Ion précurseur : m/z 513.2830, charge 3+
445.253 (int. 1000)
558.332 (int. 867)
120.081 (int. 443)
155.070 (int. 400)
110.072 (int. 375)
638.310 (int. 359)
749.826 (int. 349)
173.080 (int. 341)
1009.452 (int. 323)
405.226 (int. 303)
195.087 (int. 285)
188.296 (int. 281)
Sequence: PSQPIDLTQLVNGR
Posterior probability: 0.60
Peak annotations: 445.253: y4 | 558.332: y5 | 638.310: b6

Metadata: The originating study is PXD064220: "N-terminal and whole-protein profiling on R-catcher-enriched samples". Organism(s): Homo sapiens. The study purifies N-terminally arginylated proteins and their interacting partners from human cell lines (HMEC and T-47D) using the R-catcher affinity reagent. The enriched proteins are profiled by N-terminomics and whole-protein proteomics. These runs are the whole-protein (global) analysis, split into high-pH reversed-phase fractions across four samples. Protein digestion was performed with trypsin. Which instrument and fragmentation? Q Exactive and HCD.